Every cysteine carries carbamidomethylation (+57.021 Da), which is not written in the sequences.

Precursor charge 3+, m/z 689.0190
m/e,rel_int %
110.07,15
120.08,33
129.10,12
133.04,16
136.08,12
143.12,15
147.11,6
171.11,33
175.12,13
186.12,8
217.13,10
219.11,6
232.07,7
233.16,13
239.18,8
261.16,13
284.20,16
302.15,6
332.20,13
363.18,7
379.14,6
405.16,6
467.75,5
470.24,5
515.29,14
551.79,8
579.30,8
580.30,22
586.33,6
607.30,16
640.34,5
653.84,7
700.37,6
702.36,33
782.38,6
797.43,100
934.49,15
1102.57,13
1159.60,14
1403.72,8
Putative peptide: VALFACPFGPAHPNAPATAR (99%)
Modified residues: only the fixed ones
Formula: C94H141N27O24S
Theoretical neutral mass: 2064.0363 Da
Precursor mass error: -0.6 ppm
Bond coverage: 13 of 19
Protein: T-complex protein 1 subunit theta-like 2 (CCT8L2, Q96SF2)
Neutral mass: 2064.035 Da
Peaks accounted for: 110.07 [immonium H], 120.08 [immonium F], 133.04 [immonium C(cam)], 143.12 [a2], 171.11 [b2], 175.12 [y1], 219.11 [internal FA], 232.07 [internal AC], 233.16 [internal LF-CO], 261.16 [internal LF], 284.20 [b3], 302.15 [internal PFG], 332.20 [internal ALF], 363.18 [internal GPAH], 379.14 [internal FAC], 405.16 [internal CPF], 467.75 [y9^2], 470.24 [internal PFGPA], 515.29 [y5], 551.79 [y11^2], 580.30 [y12^2], 586.33 [y6], 607.30 [internal PFGPAH], 653.84 [y13^2], 700.37 [y7], 702.36 [y14^2], 782.38 [y15^2], 797.43 [y8], 934.49 [y9], 1102.57 [y11], 1159.60 [y12], 1403.72 [y14]

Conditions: The sample analysed here came from Homo sapiens. The proteins had been digested by trypsin. Precursor fragmentation: HCD.